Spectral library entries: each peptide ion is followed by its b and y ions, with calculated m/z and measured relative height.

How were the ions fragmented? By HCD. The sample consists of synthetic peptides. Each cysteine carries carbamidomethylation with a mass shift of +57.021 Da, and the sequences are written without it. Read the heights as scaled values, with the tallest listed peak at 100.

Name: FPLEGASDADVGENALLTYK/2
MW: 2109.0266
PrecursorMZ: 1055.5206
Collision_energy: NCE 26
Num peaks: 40
147.113 10 y1
245.128 28 b2
310.176 28 y2
358.213 24 b3
411.224 56 y3
487.255 52 b4
524.308 39 y4
544.277 12 b5
615.314 34 b6
637.392 17 y5
702.346 12 b7
708.429 8 y6
812.397 3 y16^2+
817.373 40 b8
822.472 17 y7
876.918 15 y17^2+
888.410 14 b9
933.460 22 y18^2+
951.515 7 y8
981.986 100 y19^2+
1003.437 39 b10
1008.536 80 y9
1102.505 37 b11
1107.604 47 y10
1159.527 6 b12
1222.631 39 y11
1288.569 11 b13
1293.668 52 y12
1402.612 4 b14
1408.695 38 y13
1473.649 16 b15
1495.728 73 y14
1566.765 23 y15
1586.733 18 b16
1623.786 73 y16
1699.817 14 b17
1752.829 35 y17
1800.865 4 b18
1865.913 23 y18
1963.928 2 b19

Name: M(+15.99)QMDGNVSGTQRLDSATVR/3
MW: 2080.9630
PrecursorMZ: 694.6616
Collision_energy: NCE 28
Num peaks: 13
175.119 2 y1
276.101 31 b2
407.142 13 b3
522.169 2 b4
533.304 8 y5
573.815 2 y10^2+
602.326 14 y11^2+
645.842 33 y12^2+
752.397 6 y14^2+
780.908 42 y15^2+
838.422 83 y16^2+
903.942 100 y17^2+
967.971 9 y18^2+

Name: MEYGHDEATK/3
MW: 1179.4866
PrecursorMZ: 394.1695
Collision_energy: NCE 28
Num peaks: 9
147.113 49 y1
248.160 19 y2
261.090 33 b2
350.667 72 y6^2+
379.177 78 y7^2+
460.709 100 y8^2+
525.230 46 y9^2+
563.267 39 y5
757.348 51 y7

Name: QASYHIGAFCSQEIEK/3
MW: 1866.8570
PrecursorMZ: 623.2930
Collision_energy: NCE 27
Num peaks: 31
147.113 17 y1
200.103 9 b2
276.155 20 y2
287.135 1 b3
294.132 3 b5^2+
367.190 6 y6^2+
379.185 1 b7^2+
389.239 13 y3
414.704 2 b8^2+
447.205 23 y7^2+
488.238 6 b9^2+
518.282 17 y4
520.740 20 y8^2+
584.769 2 y10^2+
587.257 11 b5
641.311 12 y11^2+
646.341 19 y5
700.341 3 b6
709.840 12 y12^2+
733.373 100 y6
791.372 6 y13^2+
796.862 2 b14^2+
828.400 4 b8
834.888 30 y14^2+
870.406 19 y15^2+
893.403 75 y7
975.468 4 b9
1040.472 22 y8
1111.509 10 y9
1168.530 42 y10
1281.614 6 y11

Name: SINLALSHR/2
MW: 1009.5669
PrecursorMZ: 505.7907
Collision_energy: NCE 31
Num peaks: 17
175.119 12 y1
201.123 32 b2
256.651 1 y4^2+
292.169 2 y5^2+
312.178 7 y2
315.166 46 b3
348.711 3 y6^2+
399.210 27 y3
405.733 21 y7^2+
428.250 8 b4
462.275 3 y8^2+
499.287 4 b5
512.294 49 y4
583.331 92 y5
612.372 1 b6
696.415 36 y6
810.458 100 y7

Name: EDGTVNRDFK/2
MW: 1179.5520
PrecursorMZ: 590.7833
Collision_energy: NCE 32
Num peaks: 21
147.113 30 y1
245.077 8 b2
294.181 100 y2
302.098 4 b3
340.180 1 y5^2+
389.714 3 y6^2+
403.146 4 b4
409.208 3 y3
440.238 4 y7^2+
444.196 1 b8^2+
468.749 45 y8^2+
526.262 16 y9^2+
565.309 6 y4
679.352 27 y5
772.358 3 b7
778.421 24 y6
879.468 9 y7
887.385 71 b8
936.490 21 y8
1034.454 12 b9
1051.517 7 y9

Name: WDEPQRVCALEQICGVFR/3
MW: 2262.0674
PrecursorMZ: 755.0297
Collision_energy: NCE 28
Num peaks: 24
175.119 15 y1
302.114 21 b2
319.658 10 y5^2+
322.187 12 y2
376.200 3 y6^2+
431.156 16 b3
478.277 23 y4
536.237 3 b8^2+
571.756 20 b9^2+
628.298 4 b10^2+
638.308 81 y5
692.819 17 b11^2+
751.392 45 y6
756.849 12 b12^2+
812.369 5 b6
813.391 6 b13^2+
879.451 47 y7
916.967 100 y15^2+
981.488 45 y16^2+
1008.493 45 y8
1039.001 33 y17^2+
1121.577 10 y9
1142.505 10 b9
1255.589 5 b10

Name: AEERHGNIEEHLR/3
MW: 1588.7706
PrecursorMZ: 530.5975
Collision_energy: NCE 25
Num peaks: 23
175.119 19 y1
201.087 9 b2
277.656 9 y4^2+
312.148 5 b5^2+
340.659 5 b6^2+
342.177 8 y5^2+
397.681 80 b7^2+
425.262 30 y3
454.223 63 b8^2+
484.251 28 y8^2+
486.231 6 b4
518.744 87 b9^2+
554.305 60 y4
583.265 27 b10^2+
623.290 18 b5
630.831 20 y10^2+
651.795 7 b11^2+
683.347 100 y5
695.353 84 y11^2+
708.337 7 b12^2+
759.874 23 y12^2+
794.354 25 b7
796.431 26 y6

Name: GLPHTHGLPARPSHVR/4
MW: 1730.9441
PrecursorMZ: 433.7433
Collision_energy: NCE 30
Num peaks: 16
171.113 9 b2
175.119 8 y1
307.179 8 y8^3+
322.169 7 b6^2+
350.680 4 b7^2+
409.567 3 y11^3+
443.250 5 y12^3+
460.265 47 y8^2+
488.936 27 y13^3+
491.267 4 b10^2+
521.287 100 y14^3+
545.317 14 y10^2+
595.331 3 y5
613.847 16 y11^2+
664.371 38 y12^2+
732.900 5 y13^2+

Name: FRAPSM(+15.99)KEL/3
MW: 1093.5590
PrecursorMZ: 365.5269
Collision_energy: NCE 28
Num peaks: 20
132.102 17 y1
152.592 2 b2^2+
188.111 9 b3^2+
236.637 4 b4^2+
261.145 2 y2
280.153 2 b5^2+
304.177 40 b2
353.671 1 b6^2+
360.683 4 y6^2+
375.214 100 b3
389.239 20 y3
417.718 2 b7^2+
472.267 6 b4
474.253 5 y8^2+
482.239 16 b8^2+
536.275 12 y4
559.299 16 b5
623.307 10 y5
706.334 10 b6
720.360 2 y6

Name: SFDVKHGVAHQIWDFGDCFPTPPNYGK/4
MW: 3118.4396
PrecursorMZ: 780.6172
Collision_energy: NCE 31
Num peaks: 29
147.113 8 y1
204.134 3 y2
235.108 3 b2
338.177 20 y6^2+
350.135 9 b3
437.227 15 y8^2+
481.241 2 y4
510.761 2 y9^2+
540.935 3 b14^3+
578.293 10 y5
603.804 6 b11^2+
647.308 2 b17^3+
660.346 12 b12^2+
675.346 100 y6
753.386 16 b13^2+
776.394 13 y7
810.900 32 b14^2+
870.447 8 b8
873.446 69 y8
884.434 12 b15^2+
912.944 10 b16^2+
941.484 7 b9
970.458 26 b17^2+
1020.515 9 y9
1050.473 21 b18^2+
1078.543 15 b10
1124.007 7 b19^2+
1125.507 4 y19^2+
1206.601 4 b11

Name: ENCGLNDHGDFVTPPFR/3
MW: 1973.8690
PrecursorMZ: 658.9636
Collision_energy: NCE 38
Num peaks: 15
175.119 25 y1
244.093 7 b2
258.650 16 y4^2+
322.187 4 y2
419.240 33 y3
516.293 100 y4
586.796 13 y10^2+
617.341 45 y5
716.409 14 y6
757.873 2 y13^2+
863.477 24 y7
978.504 8 y8
1035.526 33 y9
1172.585 7 y10
1287.612 2 y11

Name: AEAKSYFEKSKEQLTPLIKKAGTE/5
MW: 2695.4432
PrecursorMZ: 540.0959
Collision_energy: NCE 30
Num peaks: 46
148.060 62 y1
201.087 100 b2
244.129 2 b5^2+
249.108 7 y2
272.124 8 b3
306.130 1 y3
317.182 13 y6^2+
373.724 16 y7^2+
377.167 1 y4
399.195 2 b7^2+
400.219 4 b4
430.266 3 y8^2+
463.716 3 b8^2+
466.902 3 b12^3+
478.792 87 y9^2+
487.251 6 b5
505.262 45 y5
509.588 2 b13^3+
519.307 6 y14^3+
529.316 26 y10^2+
547.282 10 b14^3+
548.317 24 y15^3+
580.965 28 b15^3+
585.858 11 y11^2+
591.016 31 y16^3+
613.316 29 b16^3+
633.357 71 y6
634.030 22 y17^3+
649.888 7 y12^2+
650.314 14 b6
651.011 12 b17^3+
683.053 18 y18^3+
714.409 8 y13^2+
737.407 9 y19^3+
746.441 26 y7
766.418 43 y20^3+
778.456 3 y14^2+
797.383 8 b7
820.420 3 b14^2+
821.972 6 y15^2+
859.525 5 y8
870.944 11 b15^2+
926.425 4 b8
956.578 26 y9
976.012 4 b17^2+
1057.625 4 y10